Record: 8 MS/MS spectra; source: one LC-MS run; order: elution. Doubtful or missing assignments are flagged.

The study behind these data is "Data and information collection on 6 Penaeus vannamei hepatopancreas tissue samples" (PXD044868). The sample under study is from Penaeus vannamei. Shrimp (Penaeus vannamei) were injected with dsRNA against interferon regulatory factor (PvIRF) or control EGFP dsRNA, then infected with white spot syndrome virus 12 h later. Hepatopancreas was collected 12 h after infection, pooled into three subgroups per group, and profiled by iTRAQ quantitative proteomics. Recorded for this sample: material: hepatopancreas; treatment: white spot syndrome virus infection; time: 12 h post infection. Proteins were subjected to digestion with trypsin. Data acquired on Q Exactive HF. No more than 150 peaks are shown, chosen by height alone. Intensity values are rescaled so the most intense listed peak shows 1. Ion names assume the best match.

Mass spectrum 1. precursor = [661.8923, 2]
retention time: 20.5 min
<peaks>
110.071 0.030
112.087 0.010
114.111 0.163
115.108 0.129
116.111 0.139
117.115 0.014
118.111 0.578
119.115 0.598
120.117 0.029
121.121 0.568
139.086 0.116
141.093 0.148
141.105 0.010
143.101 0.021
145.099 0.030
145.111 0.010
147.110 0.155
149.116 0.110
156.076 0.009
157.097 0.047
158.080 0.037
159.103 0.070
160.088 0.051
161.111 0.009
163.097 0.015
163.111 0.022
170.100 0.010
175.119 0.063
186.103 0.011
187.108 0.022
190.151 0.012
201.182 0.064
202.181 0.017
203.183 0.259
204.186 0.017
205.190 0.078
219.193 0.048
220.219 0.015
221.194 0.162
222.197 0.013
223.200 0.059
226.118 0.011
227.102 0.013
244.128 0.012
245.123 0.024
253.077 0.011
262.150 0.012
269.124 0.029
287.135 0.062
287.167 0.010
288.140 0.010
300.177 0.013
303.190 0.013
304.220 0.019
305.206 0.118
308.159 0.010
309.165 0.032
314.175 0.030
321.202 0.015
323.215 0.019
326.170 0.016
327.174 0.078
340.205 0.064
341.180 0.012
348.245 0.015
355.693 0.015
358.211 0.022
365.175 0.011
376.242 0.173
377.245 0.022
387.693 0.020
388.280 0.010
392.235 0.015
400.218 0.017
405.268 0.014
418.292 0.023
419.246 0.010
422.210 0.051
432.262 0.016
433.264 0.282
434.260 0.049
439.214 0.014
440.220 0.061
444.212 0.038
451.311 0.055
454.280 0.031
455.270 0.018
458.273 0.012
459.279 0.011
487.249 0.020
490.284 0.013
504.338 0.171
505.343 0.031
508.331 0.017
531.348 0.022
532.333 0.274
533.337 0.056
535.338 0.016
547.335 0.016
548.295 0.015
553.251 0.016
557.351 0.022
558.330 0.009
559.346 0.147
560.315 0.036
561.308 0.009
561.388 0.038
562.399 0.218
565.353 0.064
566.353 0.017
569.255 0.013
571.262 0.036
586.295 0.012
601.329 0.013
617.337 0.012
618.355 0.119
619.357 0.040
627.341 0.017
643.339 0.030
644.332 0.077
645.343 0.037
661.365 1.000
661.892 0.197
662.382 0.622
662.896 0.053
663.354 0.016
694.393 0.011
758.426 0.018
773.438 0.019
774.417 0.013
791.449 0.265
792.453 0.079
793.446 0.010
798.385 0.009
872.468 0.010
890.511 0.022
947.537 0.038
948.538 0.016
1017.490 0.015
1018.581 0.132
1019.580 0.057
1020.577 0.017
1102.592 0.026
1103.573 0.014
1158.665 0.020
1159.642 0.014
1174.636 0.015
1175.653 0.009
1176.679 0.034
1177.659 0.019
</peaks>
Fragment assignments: y1 at 451.311, y2 at 508.331, y3 at 565.353, y4 at 694.393, y5 at 791.449, y6 at 890.511, y7 at 947.537, b1 at 376.242, b2 at 433.264, b3 at 532.333, b5 at 758.426, b7 at 872.468, y5-18 at 773.438, y5-17 at 774.417, a1 at 348.245, a2 at 405.268, a3 at 504.338, p(2+) at 661.892, tag ion at 305.206, reporter ion at 114.111, reporter ion at 115.108, reporter ion at 116.111, reporter ion at 117.115, reporter ion at 118.111, reporter ion at 119.115, reporter ion at 120.117, reporter ion at 121.121, b1+i at 377.245, a3+i at 505.343, b3+i at 533.337, y3+i at 566.353, y5+i at 792.453, y7+i at 948.538
Assignment: [iTRAQ8plex]-AGVPEGGK[iTRAQ8plex] (confident, 99%)

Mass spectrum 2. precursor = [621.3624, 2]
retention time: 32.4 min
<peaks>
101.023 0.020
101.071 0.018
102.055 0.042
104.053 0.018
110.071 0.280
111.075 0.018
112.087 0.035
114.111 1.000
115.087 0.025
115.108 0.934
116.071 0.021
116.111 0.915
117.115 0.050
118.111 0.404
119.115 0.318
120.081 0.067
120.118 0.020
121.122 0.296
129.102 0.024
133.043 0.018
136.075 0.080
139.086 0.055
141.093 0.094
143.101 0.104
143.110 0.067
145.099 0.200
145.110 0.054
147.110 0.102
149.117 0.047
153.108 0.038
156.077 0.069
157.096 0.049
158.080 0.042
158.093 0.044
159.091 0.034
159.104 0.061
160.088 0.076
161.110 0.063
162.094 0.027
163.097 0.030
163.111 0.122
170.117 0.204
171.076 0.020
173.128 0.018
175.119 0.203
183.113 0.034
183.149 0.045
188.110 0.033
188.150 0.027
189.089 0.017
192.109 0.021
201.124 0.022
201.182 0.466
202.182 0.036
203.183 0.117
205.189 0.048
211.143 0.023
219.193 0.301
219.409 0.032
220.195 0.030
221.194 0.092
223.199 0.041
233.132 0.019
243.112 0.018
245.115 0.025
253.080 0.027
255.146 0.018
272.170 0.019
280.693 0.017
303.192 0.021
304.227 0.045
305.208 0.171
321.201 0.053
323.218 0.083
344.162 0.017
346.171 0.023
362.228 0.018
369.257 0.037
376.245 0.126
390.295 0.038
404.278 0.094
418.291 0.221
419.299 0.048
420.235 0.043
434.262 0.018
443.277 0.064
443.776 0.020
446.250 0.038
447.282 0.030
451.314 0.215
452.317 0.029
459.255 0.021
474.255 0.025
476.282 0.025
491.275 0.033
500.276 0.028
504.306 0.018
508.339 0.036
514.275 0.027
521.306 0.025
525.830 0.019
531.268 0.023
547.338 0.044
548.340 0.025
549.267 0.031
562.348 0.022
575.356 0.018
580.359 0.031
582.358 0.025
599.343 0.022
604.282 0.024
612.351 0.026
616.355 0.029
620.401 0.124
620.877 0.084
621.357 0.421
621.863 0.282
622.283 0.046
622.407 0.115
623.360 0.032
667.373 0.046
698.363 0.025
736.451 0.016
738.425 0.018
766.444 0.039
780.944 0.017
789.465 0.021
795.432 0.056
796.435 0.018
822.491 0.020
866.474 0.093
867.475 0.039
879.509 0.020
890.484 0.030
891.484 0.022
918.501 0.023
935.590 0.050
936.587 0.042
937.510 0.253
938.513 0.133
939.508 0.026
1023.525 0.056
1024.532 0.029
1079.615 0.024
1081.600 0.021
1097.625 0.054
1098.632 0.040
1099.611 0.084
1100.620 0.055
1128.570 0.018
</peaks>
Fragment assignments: y1 at 175.119, y4 at 476.282, y5 at 575.356, y6 at 738.425, y7 at 795.432, y8 at 866.474, b1 at 376.245, b2 at 447.282, b3 at 504.306, b4 at 667.373, b5 at 766.444, b6 at 879.509, y1-17 at 158.093, y3-17 at 346.171, y4-17 at 459.255, p-18(2+) at 612.351, p(2+) at 621.357, imm(R-17) at 112.087, imm(Y) at 136.075, reporter ion at 114.111, reporter ion at 115.108, reporter ion at 116.111, reporter ion at 117.115, reporter ion at 118.111, reporter ion at 119.115, reporter ion at 120.118, reporter ion at 121.122, p(2+)+i at 621.863, y7+i at 796.435, y8+i at 867.475
Assignment: [iTRAQ8plex]-AAGYVLTSR (likely, 75%)

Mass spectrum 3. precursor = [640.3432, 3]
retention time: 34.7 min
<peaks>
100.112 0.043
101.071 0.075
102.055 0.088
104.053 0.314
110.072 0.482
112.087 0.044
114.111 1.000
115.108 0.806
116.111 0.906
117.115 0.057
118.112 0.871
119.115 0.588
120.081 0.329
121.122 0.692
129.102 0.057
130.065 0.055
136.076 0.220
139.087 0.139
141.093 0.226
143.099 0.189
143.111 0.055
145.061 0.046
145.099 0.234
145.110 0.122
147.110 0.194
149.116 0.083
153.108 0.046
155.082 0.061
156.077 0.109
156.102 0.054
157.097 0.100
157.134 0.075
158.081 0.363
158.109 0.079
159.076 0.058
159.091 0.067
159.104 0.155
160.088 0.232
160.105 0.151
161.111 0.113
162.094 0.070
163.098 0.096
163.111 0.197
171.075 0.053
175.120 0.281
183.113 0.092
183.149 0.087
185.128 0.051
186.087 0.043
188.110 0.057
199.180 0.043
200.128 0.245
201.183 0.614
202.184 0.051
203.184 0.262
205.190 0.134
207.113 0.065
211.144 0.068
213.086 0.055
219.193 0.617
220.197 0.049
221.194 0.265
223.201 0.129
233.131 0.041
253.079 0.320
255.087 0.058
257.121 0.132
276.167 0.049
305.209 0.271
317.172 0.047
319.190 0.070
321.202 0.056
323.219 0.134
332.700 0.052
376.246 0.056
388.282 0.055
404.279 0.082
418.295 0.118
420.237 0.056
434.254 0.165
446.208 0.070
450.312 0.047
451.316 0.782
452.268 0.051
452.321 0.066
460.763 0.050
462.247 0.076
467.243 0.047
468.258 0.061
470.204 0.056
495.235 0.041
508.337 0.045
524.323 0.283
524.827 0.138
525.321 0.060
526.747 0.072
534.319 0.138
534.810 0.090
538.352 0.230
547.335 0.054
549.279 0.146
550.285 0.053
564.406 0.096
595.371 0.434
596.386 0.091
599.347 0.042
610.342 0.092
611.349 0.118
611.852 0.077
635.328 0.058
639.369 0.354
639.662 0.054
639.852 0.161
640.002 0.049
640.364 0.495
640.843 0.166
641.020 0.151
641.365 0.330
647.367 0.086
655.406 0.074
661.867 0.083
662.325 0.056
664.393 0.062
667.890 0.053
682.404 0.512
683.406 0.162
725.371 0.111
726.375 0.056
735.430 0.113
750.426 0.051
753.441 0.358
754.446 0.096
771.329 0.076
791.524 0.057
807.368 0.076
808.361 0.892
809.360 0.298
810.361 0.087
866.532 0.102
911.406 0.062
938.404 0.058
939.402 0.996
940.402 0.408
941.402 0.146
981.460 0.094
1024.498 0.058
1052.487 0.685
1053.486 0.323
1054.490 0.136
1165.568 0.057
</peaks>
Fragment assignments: y1 at 451.316, y2 at 538.352, y3 at 595.371, y4 at 682.404, y5 at 753.441, y6 at 866.532, b1 at 434.254, b2 at 549.279, b5 at 808.361, b6 at 939.402, b7 at 1052.487, b8 at 1165.568, y4-18 at 664.393, y4-18(2+) at 332.700, y5-18 at 735.430, a6 at 911.406, a7 at 1024.498, p(3+) at 640.002, imm(E) at 102.055, imm(M) at 104.053, tag ion at 305.209, reporter ion at 114.111, reporter ion at 115.108, reporter ion at 116.111, reporter ion at 117.115, reporter ion at 118.112, reporter ion at 119.115, reporter ion at 121.122, y1+i at 452.321, b2+i at 550.285, y4+i at 683.406, y5+i at 754.446, b5+i at 809.360, b5+2i at 810.361, b6+i at 940.402, b6+2i at 941.402, b7+i at 1053.486, b7+2i at 1054.490
Assignment: [iTRAQ8plex]-EDSGDMLLASGSK[iTRAQ8plex] at M+1 (confident, 99%)

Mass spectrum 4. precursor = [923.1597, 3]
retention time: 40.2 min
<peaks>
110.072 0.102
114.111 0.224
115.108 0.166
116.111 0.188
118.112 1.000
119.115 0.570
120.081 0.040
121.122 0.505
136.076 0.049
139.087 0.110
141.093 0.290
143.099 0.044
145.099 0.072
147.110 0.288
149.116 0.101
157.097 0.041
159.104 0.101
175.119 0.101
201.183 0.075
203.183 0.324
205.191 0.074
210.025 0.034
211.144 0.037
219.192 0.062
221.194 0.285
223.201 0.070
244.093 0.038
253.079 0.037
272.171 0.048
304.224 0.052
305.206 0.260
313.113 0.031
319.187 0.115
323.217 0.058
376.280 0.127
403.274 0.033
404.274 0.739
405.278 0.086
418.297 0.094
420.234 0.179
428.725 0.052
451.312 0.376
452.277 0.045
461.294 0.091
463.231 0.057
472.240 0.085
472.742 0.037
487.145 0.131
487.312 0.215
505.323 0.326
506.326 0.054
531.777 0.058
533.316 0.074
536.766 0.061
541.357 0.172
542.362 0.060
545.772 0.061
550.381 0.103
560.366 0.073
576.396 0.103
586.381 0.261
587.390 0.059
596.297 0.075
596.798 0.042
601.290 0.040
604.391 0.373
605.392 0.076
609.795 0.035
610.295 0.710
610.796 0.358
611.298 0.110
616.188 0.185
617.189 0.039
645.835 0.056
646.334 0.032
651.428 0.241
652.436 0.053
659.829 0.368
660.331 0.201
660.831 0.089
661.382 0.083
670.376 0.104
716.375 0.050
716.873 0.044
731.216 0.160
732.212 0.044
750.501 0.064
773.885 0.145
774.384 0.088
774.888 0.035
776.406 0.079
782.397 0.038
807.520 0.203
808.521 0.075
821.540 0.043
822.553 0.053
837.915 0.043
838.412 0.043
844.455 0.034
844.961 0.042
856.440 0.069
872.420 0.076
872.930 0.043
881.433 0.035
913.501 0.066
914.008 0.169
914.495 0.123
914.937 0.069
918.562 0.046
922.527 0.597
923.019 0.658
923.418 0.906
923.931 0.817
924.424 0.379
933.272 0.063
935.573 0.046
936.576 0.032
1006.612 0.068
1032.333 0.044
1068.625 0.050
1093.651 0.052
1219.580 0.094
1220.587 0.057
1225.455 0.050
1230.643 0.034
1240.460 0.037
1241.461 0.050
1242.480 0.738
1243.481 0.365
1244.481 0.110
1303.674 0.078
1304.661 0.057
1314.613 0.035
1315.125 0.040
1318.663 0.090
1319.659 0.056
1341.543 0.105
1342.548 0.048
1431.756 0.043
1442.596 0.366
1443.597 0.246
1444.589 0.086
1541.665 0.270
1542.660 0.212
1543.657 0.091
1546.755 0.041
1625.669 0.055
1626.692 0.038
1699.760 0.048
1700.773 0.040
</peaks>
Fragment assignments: none
Assignment: no confident match

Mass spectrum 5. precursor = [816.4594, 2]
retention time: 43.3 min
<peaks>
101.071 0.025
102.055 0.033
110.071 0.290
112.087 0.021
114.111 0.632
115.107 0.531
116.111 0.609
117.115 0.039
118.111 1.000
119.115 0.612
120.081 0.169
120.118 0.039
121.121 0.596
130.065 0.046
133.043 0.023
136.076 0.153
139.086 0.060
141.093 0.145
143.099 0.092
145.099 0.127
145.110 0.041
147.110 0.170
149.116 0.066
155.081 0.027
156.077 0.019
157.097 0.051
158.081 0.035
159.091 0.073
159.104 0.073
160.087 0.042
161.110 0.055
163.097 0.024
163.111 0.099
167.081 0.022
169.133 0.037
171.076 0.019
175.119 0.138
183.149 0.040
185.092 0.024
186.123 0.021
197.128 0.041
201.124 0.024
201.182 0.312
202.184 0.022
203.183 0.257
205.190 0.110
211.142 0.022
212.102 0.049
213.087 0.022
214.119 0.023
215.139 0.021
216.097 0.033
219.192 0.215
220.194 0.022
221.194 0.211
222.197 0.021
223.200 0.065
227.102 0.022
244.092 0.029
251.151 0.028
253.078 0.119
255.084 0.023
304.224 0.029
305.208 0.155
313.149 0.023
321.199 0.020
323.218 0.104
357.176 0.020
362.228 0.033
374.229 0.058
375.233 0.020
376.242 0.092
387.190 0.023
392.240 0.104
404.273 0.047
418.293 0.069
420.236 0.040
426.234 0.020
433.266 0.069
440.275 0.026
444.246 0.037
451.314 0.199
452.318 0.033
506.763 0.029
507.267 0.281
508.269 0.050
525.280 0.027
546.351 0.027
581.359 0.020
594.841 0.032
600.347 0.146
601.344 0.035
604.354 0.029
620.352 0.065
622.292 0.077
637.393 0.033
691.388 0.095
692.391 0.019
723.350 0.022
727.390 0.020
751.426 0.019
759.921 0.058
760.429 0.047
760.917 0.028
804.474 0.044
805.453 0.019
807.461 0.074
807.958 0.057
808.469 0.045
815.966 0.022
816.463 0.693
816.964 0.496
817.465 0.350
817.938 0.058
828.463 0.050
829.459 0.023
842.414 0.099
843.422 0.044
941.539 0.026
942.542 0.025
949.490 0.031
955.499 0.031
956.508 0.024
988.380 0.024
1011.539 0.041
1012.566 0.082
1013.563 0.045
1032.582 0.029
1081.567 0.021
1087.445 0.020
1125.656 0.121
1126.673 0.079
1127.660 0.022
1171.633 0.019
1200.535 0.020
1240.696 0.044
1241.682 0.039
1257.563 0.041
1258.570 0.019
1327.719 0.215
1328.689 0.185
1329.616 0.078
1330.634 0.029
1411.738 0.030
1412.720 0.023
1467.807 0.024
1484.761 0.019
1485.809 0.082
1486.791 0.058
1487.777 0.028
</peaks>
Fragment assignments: y4 at 444.246, y5 at 600.347, y7 at 828.463, y8 at 941.539, y9 at 1012.566, y10 at 1125.656, y11 at 1240.696, b1 at 392.240, b2 at 507.267, b3 at 620.352, b4 at 691.388, b5 at 804.474, b7 at 1032.582, b8(2+) at 594.841, y2-18 at 215.139, y4-18 at 426.234, b8-17 at 1171.633, p-18(2+) at 807.461, p(2+) at 816.463, imm(R-17) at 112.087, reporter ion at 114.111, reporter ion at 115.107, reporter ion at 116.111, reporter ion at 117.115, reporter ion at 118.111, reporter ion at 119.115, reporter ion at 120.118, reporter ion at 121.121, b2+i at 508.269, b4+i at 692.391, p-18(2+)+i at 807.958, p(2+)+i at 816.964, p(2+)+2i at 817.465, y8+i at 942.542, y9+i at 1013.563
Assignment: [iTRAQ8plex]-SDLAIIDRPNTL (confident, 99%)

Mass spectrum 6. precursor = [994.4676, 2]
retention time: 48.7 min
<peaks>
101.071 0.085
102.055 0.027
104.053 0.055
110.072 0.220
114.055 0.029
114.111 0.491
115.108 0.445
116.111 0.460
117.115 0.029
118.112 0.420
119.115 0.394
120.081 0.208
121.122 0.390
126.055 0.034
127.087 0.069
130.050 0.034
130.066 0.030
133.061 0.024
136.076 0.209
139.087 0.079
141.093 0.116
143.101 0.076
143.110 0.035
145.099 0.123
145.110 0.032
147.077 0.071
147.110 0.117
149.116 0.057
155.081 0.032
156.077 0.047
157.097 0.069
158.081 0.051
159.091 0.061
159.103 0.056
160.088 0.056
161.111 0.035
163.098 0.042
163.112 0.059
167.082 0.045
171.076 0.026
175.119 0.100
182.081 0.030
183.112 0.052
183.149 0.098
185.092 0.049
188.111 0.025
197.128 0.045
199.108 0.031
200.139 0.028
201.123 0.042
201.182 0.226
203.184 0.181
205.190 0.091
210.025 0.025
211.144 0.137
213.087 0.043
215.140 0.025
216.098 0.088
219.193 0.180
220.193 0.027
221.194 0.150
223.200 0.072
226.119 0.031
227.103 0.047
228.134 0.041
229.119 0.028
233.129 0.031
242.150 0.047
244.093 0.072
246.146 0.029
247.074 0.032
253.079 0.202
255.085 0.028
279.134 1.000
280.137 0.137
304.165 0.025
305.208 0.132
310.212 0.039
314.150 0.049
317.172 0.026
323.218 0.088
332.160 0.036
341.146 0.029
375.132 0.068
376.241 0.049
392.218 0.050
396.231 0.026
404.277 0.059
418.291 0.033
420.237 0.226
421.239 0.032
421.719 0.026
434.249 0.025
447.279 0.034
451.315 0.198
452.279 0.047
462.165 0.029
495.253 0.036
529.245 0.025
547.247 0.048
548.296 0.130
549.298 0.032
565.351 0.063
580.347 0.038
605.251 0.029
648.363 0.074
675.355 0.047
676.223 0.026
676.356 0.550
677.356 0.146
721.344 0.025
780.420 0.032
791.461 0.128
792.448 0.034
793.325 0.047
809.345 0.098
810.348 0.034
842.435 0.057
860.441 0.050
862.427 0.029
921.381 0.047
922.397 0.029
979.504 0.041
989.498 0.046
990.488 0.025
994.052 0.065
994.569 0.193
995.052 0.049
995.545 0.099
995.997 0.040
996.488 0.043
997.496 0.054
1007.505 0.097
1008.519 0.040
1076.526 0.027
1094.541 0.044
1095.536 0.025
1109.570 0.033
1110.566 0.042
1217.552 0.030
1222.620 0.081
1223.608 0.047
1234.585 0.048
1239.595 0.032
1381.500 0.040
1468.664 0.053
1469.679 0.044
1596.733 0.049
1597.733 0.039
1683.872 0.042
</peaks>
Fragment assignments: y1 at 182.081, y2 at 279.134, y3 at 392.218, b1 at 420.237, b2 at 548.296, b3 at 676.356, b5 at 860.441, b6 at 1007.505, b7 at 1094.541, b10 at 1468.664, b11 at 1596.733, b5-18 at 842.435, b6-18 at 989.498, b6-17 at 990.488, b7-18 at 1076.526, a3 at 648.363, internal PSF-18 at 314.150, internal PSF at 332.160, internal QMD at 375.132, internal SQMD at 462.165, internal PSFSQ at 547.247, imm(Q) at 101.071, imm(M) at 104.053, imm(Y) at 136.076, reporter ion at 114.111, reporter ion at 115.108, reporter ion at 116.111, reporter ion at 117.115, reporter ion at 118.112, reporter ion at 119.115, reporter ion at 121.122, y2+i at 280.137, b1+i at 421.239, b2+i at 549.298, b3+i at 677.356, b7+i at 1095.536, b10+i at 1469.679, b11+i at 1597.733
Assignment: [iTRAQ8plex]-DQQPSFSQMDQLPY (confident, 99%)

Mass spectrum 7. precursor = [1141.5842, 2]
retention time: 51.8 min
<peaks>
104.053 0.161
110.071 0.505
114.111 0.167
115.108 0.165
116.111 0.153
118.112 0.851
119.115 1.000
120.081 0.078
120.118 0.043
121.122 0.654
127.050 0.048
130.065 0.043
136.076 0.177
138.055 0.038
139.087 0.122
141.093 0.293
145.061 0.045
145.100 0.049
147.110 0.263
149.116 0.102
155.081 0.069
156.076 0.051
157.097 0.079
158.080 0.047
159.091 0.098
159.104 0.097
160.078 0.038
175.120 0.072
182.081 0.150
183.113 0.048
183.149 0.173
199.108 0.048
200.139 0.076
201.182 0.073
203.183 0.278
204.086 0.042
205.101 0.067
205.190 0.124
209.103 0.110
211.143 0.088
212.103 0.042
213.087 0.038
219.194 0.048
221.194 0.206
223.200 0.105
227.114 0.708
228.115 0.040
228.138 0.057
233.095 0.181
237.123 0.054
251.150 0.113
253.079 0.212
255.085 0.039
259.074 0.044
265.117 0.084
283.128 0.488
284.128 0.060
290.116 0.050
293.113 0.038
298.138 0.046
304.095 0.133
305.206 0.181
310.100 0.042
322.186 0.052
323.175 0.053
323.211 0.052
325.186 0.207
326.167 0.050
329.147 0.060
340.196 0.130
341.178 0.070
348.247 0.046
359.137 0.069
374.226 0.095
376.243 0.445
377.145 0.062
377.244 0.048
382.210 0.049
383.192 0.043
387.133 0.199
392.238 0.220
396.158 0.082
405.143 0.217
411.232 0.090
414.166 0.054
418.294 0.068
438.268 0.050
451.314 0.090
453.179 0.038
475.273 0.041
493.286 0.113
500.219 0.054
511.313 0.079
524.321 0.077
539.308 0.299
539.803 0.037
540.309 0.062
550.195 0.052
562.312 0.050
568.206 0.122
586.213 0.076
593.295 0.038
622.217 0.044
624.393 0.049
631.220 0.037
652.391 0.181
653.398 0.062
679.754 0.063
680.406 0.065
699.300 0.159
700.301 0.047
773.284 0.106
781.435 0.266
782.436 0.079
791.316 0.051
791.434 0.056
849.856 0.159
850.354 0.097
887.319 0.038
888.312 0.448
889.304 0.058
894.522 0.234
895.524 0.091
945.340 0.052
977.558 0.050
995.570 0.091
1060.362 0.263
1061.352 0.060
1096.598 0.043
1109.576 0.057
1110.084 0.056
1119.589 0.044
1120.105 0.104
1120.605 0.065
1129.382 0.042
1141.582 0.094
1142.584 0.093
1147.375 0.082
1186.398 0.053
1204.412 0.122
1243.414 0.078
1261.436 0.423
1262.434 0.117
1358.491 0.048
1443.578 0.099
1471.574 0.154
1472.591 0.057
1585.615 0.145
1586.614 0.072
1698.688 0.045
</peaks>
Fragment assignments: y2 at 227.114, y3 at 340.196, y4 at 411.232, y5 at 524.321, y7 at 680.406, b1 at 376.243, b2 at 539.308, b3 at 652.391, b4 at 781.435, b5 at 894.522, b6 at 995.570, b7 at 1096.598, y2-18 at 209.103, y3-18 at 322.186, b6-18 at 977.558, a1 at 348.247, a2 at 511.313, a3 at 624.393, p-64(2+) at 1109.576, p(2+) at 1141.582, imm(M) at 104.053, imm(H) at 110.071, imm(Y) at 136.076, reporter ion at 114.111, reporter ion at 115.108, reporter ion at 116.111, reporter ion at 118.112, reporter ion at 119.115, reporter ion at 120.118, reporter ion at 121.122, y2+i at 228.115, b1+i at 377.244, b2+i at 540.309, b3+i at 653.398, b4+i at 782.436, b5+i at 895.524, p-64(2+)+i at 1110.084
Assignment: [iTRAQ8plex]-AYIEITTM[Oxidation]EDDGVLAIHA (confident, 99%)

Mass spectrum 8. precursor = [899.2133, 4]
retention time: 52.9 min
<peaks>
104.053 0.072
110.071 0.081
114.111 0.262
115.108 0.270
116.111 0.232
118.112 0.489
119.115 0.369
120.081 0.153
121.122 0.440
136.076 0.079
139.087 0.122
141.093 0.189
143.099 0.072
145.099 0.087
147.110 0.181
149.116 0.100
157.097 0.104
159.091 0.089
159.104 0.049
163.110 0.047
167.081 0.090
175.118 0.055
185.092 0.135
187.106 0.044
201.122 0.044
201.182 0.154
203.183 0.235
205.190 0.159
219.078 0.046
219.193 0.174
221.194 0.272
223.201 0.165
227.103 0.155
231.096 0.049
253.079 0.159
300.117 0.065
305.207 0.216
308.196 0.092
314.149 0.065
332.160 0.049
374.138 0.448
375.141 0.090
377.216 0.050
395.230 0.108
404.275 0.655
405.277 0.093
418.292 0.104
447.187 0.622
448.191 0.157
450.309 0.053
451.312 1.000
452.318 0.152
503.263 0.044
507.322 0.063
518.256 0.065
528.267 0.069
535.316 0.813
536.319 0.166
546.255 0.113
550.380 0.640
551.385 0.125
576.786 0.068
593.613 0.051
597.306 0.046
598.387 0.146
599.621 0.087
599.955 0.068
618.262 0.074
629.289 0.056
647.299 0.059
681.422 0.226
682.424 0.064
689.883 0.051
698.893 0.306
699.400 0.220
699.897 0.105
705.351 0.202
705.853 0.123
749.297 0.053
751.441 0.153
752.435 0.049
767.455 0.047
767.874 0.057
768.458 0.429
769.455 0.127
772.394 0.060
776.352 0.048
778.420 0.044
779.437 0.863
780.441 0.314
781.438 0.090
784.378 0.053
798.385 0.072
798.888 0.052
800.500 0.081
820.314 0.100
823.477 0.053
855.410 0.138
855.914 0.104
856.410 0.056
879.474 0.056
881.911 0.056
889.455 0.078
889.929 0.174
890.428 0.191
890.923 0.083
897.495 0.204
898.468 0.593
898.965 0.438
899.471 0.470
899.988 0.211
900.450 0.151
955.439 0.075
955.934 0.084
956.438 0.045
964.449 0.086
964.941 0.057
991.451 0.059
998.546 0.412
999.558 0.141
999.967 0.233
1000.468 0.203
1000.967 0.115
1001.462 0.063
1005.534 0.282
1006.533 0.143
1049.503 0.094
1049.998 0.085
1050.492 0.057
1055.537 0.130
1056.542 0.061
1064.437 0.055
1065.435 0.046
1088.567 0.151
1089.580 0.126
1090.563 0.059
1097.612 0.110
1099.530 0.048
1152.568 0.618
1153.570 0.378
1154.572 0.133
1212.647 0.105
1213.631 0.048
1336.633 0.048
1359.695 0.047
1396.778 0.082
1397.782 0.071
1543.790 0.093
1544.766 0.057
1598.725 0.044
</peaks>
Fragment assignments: y1 at 451.312, y2 at 598.387, y10 at 1396.778, y10(2+) at 698.893, b7 at 1055.537, b7(2+) at 528.267, b10(2+) at 705.351, b11(2+) at 798.385, b12(2+) at 855.410, b14(2+) at 964.449, b15(2+) at 999.967, b16(2+) at 1049.503, y3-18 at 681.422, y10-18(2+) at 689.883, b13-18(2+) at 889.929, b14-18(2+) at 955.439, b15-17(2+) at 991.451, p(4+) at 898.965, internal PPI at 308.196, internal PPIS at 395.230, internal PPISMA at 597.306, imm(M) at 104.053, imm(H) at 110.071, imm(W) at 159.091, reporter ion at 114.111, reporter ion at 115.108, reporter ion at 116.111, reporter ion at 118.112, reporter ion at 119.115, reporter ion at 121.122, y1+i at 452.318, y3-18+i at 682.424, y10(2+)+i at 699.400, y10(2+)+2i at 699.897, b10(2+)+i at 705.853, b11(2+)+i at 798.888, b12(2+)+i at 855.914, b12(2+)+2i at 856.410, b13-18(2+)+i at 890.428, b13-18(2+)+2i at 890.923, b14-18(2+)+i at 955.934, b14-18(2+)+2i at 956.438, b15(2+)+i at 1000.468, b15(2+)+2i at 1000.967, b15(2+)+3i at 1001.462, b16(2+)+i at 1049.998, b16(2+)+2i at 1050.492, b7+i at 1056.542, y10+i at 1397.782
Assignment: [iTRAQ8plex]-AIHEGNEPEQWNSMAVVPPISMATTFK[iTRAQ8plex] at M+1 (probable, 90%)